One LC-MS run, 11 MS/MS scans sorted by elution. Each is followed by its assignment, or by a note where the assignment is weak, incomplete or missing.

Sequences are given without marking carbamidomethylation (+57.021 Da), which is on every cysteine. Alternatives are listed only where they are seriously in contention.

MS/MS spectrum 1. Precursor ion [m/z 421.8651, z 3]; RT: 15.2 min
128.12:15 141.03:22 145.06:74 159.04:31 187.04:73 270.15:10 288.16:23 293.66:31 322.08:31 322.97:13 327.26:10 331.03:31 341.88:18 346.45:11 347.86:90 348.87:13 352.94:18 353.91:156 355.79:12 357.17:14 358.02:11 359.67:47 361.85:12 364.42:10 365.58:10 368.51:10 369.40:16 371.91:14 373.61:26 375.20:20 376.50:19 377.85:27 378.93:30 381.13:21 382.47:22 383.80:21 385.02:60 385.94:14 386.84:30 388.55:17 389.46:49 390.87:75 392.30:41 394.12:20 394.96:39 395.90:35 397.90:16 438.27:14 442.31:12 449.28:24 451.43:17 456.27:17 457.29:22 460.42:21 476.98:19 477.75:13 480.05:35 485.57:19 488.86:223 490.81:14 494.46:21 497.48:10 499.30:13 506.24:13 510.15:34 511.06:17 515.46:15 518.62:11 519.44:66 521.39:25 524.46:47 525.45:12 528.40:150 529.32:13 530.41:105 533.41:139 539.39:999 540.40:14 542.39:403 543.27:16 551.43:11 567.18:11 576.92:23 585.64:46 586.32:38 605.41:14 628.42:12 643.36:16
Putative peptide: not identified

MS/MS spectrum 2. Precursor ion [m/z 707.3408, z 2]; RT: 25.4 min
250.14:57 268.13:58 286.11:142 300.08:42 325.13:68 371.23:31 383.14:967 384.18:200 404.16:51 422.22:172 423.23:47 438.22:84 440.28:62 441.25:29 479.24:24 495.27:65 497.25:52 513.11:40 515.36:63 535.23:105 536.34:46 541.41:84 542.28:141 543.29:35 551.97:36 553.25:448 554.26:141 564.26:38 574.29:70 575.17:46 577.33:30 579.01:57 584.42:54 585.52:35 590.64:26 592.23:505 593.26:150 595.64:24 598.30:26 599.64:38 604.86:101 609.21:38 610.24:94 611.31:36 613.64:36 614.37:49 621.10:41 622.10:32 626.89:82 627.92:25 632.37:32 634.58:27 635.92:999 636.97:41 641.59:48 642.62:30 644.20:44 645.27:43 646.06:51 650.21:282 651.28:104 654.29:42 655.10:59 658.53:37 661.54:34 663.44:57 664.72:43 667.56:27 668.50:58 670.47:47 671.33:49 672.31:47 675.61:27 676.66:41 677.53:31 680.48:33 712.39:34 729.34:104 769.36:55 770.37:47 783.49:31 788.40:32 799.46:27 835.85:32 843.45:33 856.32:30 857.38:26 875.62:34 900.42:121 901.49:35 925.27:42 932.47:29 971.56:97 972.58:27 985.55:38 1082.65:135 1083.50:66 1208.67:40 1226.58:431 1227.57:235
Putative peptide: unidentified

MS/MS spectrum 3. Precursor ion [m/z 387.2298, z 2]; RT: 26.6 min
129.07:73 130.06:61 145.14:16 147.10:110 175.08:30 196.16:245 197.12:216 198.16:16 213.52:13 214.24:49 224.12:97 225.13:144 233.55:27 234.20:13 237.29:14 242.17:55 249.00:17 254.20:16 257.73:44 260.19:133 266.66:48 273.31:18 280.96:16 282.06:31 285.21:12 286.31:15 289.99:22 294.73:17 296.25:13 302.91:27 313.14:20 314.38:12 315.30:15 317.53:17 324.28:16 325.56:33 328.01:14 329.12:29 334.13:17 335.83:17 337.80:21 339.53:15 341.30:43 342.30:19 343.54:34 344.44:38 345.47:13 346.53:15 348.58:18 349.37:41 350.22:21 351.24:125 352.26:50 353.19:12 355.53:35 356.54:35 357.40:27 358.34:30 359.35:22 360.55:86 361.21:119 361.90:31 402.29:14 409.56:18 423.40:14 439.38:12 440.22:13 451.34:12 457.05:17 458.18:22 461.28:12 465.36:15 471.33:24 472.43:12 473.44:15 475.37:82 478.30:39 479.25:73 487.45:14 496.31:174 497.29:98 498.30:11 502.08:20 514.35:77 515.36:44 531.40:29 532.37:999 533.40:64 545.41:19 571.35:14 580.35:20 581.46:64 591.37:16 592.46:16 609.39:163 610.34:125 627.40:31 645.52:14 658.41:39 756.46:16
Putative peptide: QIGSQLK (confidence 80%)
Explained peaks:
147.10 → y(1)
260.19 → y(2)
475.37 → y(4)
532.37 → y(5)
266.66 → y(5)^2
242.17 → b(2)
224.12 → b(2)-18
225.13 → b(2)-17
496.31 → b(5)-18
609.39 → b(6)-18
214.24 → a(2)
533.40 → y(5) iso1

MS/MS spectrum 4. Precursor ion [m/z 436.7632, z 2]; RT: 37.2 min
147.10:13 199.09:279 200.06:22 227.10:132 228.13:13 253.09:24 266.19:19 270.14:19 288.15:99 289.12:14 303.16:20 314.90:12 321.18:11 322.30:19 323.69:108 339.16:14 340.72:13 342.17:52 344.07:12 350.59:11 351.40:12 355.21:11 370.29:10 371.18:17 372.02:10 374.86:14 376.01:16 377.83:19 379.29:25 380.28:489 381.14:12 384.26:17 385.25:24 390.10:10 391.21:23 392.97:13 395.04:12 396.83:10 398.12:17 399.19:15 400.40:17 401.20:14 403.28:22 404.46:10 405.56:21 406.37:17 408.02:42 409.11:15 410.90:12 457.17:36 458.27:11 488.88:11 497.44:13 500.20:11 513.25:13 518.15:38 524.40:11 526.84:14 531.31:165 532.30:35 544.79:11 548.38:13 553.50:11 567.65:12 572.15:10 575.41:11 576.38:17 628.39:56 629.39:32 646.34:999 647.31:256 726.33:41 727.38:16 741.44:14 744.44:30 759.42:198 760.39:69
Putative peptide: ILDDLRK (confidence 90%)
Calculated mass: 871.5127 Da | Source protein: Energy-coupling factor transporter ATP-binding protein EcfA1 (ecfA1, Q601T5) | Taxon: Mesomycoplasma hyopneumoniae
Explained peaks:
531.31 → y(4)
646.34 → y(5)
323.69 → y(5)^2
759.42 → y(6)
380.28 → y(6)^2
227.10 → b(2)
342.17 → b(3)
457.17 → b(4)
726.33 → b(6)
628.39 → y(5)-18
199.09 → a(2)
458.27 → b(4) iso1
532.30 → y(4) iso1
647.31 → y(5) iso1
727.38 → b(6) iso1
760.39 → y(6) iso1

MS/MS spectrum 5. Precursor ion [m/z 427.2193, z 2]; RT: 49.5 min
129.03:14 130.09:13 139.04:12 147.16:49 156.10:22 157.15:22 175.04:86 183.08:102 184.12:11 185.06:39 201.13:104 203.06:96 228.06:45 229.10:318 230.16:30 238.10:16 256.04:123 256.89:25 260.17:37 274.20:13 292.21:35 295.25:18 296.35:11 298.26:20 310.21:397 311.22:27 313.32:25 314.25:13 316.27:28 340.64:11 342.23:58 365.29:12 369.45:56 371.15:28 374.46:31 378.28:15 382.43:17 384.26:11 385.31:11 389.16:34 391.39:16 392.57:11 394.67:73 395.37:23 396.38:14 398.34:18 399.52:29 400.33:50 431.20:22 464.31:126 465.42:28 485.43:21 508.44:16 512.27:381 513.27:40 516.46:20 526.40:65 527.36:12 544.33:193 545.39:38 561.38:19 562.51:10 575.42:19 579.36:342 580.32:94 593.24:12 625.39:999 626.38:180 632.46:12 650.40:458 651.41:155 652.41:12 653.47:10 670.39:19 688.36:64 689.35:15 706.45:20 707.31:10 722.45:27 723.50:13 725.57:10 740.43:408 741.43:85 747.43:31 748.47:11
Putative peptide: IDISDYK (confidence 65%)
Explained peaks:
147.16 → y(1)
310.21 → y(2)
512.27 → y(4)
625.39 → y(5)
313.32 → y(5)^2
740.43 → y(6)
229.10 → b(2)
342.23 → b(3)
544.33 → b(5)
292.21 → y(2)-18
722.45 → y(6)-18
201.13 → a(2)
513.27 → y(4) iso1
545.39 → b(5) iso1
626.38 → y(5) iso1
723.50 → y(6)-18 iso1
741.43 → y(6) iso1

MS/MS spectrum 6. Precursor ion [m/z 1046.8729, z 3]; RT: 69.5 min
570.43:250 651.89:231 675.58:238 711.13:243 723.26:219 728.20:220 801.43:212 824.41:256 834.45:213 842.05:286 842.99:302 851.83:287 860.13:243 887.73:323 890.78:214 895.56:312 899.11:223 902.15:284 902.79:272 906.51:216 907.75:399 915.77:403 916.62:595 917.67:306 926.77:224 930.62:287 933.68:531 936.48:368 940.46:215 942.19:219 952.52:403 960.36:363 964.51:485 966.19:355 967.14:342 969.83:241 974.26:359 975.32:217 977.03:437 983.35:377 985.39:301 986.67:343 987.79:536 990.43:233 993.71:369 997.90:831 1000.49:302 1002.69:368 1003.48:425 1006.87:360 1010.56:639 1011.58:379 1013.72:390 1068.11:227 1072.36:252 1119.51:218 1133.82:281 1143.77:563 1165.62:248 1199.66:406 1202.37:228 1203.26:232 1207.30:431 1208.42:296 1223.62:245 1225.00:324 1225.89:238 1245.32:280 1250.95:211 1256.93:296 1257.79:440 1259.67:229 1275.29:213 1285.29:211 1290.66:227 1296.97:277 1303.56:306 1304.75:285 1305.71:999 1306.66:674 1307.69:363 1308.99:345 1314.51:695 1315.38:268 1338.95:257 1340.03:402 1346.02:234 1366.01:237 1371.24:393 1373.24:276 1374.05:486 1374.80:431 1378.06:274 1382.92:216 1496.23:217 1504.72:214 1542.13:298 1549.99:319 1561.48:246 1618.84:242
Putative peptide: no reliable match

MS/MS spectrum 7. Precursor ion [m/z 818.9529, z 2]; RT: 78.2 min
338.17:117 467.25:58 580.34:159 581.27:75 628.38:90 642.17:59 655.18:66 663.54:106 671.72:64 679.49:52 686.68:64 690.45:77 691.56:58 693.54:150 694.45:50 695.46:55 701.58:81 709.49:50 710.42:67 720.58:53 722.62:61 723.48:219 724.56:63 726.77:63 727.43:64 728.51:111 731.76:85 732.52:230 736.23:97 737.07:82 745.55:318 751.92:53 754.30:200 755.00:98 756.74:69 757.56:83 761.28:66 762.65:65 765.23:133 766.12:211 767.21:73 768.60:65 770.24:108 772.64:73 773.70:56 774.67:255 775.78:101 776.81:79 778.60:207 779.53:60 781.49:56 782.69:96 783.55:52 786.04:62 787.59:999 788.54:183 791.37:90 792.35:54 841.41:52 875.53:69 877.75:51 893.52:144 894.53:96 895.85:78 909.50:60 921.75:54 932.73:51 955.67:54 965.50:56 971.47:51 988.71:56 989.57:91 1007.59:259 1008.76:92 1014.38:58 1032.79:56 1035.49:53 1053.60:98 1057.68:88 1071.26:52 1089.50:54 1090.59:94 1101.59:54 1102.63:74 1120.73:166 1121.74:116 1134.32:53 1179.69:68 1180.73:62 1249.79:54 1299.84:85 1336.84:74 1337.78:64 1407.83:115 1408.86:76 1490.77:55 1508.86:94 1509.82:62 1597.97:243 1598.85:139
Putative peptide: KTASELNSLLLEYR (confidence 99%)
Calculated mass: 1635.8832 Da | Source protein: Large ribosomal subunit protein uL29 (rpl29, Q601K6) | Taxon: Mesomycoplasma hyopneumoniae
Explained peaks:
338.17 → y(2)
467.25 → y(3)
580.34 → y(4)
693.54 → y(5)
893.52 → y(7)
1007.59 → y(8)
1120.73 → y(9)
1249.79 → y(10)
1336.84 → y(11)
1407.83 → y(12)
1508.86 → y(13)
755.00 → y(13)^2
1057.68 → b(10)
1299.84 → b(12)
875.53 → y(7)-18
989.57 → y(8)-18
1102.63 → y(9)-18
1490.77 → y(13)-18
727.43 → b(7)-17
581.27 → y(4) iso1
694.45 → y(5) iso1
894.53 → y(7) iso1
1008.76 → y(8) iso1
1121.74 → y(9) iso1
1337.78 → y(11) iso1
1408.86 → y(12) iso1
1509.82 → y(13) iso1

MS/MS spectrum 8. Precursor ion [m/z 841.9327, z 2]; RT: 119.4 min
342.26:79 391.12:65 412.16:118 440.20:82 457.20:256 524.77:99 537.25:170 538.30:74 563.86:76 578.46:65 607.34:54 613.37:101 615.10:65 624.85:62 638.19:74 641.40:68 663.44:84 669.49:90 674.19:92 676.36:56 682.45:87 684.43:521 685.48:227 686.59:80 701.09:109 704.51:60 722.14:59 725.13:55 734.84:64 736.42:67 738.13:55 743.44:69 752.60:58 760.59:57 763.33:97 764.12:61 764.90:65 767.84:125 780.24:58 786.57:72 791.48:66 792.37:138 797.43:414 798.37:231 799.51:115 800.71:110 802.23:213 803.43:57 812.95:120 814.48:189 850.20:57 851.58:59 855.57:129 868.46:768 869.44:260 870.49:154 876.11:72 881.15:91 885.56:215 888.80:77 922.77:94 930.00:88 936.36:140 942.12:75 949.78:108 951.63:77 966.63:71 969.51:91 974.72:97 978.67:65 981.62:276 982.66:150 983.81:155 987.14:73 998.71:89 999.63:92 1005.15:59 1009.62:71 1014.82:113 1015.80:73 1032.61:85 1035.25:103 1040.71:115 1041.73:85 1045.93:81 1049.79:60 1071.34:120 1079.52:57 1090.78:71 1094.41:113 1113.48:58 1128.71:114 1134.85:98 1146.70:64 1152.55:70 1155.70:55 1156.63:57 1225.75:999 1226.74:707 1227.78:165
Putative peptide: unassigned

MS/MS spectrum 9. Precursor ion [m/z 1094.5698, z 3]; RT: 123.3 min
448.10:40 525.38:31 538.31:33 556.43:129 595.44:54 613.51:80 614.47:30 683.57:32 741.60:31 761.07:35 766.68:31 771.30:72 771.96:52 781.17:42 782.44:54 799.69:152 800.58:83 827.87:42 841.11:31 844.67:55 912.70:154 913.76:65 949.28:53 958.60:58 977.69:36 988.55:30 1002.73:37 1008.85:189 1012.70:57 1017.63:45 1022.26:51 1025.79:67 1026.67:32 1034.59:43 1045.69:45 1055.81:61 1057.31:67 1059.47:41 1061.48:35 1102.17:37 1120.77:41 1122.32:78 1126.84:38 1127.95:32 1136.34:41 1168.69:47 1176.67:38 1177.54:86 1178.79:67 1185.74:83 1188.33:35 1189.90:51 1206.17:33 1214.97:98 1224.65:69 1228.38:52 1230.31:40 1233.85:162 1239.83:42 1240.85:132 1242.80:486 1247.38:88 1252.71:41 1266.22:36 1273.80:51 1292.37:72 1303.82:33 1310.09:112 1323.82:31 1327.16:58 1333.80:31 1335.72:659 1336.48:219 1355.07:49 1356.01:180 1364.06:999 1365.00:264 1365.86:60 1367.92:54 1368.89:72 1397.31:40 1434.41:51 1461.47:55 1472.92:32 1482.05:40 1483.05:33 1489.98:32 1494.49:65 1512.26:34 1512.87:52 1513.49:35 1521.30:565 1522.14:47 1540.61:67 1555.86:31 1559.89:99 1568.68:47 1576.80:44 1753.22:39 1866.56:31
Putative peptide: IQPTNFTQDYAHISAILQNTIIWGPPGTGK (confidence 98%)
Calculated mass: 3280.6881 Da | Source protein: ABC transporter ATP binding protein (mhp611, Q5ZZU6) | Taxon: Mesomycoplasma hyopneumoniae
Explained peaks:
556.43 → y(6)
613.51 → y(7)
799.69 → y(8)
912.70 → y(9)
1025.79 → y(10)
1126.84 → y(11)
1240.85 → y(12)
1368.89 → y(13)
1482.05 → y(14)
1753.22 → y(17)
1045.69 → b(9)
844.67 → b(15)^2
1185.74 → b(21)^2
1364.06 → b(24)^2
595.44 → y(7)-18
1356.01 → y(25)-18^2
683.57 → b(6)-18
1512.87 → b(13)-17
614.47 → y(7) iso1
800.58 → y(8) iso1
913.76 → y(9) iso1
1026.67 → y(10) iso1
1127.95 → y(11) iso1
1483.05 → y(14) iso1

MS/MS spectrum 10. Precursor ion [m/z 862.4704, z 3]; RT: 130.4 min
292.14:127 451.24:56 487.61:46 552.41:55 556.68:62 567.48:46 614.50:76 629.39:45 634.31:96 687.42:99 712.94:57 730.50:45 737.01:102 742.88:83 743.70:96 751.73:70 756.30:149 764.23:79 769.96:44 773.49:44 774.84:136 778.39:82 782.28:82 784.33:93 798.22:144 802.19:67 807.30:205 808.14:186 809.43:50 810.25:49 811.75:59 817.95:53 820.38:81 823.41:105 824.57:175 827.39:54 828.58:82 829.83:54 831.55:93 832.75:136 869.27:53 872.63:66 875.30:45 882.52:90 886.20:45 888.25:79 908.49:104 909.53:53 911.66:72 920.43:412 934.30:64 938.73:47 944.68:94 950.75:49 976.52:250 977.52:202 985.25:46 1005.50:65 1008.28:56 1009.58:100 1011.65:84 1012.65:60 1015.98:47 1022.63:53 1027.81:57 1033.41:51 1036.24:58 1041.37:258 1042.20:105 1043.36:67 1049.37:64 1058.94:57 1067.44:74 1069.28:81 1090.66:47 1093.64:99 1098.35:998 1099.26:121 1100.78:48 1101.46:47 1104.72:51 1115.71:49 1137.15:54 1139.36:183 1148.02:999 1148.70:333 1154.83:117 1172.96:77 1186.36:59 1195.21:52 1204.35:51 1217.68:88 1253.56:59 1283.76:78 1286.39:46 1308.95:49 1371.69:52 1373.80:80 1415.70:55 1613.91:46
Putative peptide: YQVNELLLQIFNVEMHPLVASK (confidence 90%)
Calculated mass: 2584.3723 Da | Source protein: DNA polymerase III subunit gamma/tau (dnaX, Q601S8) | Taxon: Mesomycoplasma hyopneumoniae
Explained peaks:
614.50 → y(6)
882.52 → y(8)
1011.65 → y(9)
1371.69 → y(12)
742.88 → y(13)^2
807.30 → y(14)^2
920.43 → y(16)^2
976.52 → y(17)^2
1041.37 → y(18)^2
1098.35 → y(19)^2
1148.02 → y(20)^2
292.14 → b(2)
634.31 → b(5)
1101.46 → b(9)
1093.64 → y(10)-17
1012.65 → y(9) iso1

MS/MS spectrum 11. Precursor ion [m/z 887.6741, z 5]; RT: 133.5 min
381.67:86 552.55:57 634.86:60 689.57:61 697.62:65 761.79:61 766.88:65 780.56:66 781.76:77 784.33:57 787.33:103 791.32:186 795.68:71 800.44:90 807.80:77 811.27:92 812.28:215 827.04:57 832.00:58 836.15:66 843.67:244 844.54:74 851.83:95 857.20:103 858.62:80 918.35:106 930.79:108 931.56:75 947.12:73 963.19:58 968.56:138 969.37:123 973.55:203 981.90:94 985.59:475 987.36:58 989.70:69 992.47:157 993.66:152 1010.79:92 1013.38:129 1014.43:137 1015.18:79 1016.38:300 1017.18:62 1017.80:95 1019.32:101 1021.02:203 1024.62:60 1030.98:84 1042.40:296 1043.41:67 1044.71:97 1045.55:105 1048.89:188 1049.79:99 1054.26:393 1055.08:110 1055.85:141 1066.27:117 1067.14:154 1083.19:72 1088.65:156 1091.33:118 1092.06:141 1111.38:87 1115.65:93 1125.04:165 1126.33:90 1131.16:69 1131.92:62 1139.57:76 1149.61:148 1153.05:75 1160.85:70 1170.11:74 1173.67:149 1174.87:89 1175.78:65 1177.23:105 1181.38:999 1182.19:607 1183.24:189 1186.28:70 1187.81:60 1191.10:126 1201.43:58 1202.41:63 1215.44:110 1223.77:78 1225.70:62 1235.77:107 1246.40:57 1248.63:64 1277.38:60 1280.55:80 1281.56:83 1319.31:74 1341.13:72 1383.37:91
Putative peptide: not identified

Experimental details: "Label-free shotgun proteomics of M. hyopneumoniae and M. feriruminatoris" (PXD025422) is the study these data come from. Species listed for the study: Mesomycoplasma hyopneumoniae 232 and Mycoplasma feriruminatoris. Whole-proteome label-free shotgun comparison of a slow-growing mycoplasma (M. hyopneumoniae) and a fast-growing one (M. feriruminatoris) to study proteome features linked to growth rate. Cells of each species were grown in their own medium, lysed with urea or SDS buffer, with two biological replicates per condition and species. Experimental condition: strain: 232; material: cells; medium: Hayflick medium without glucose with 0.5% sodium pyruvate; time: 48 h growth. Enzyme: trypsin. Instrument: LTQ Orbitrap Velos, CID. MS2 resolution: low (0.5 m/z tolerance).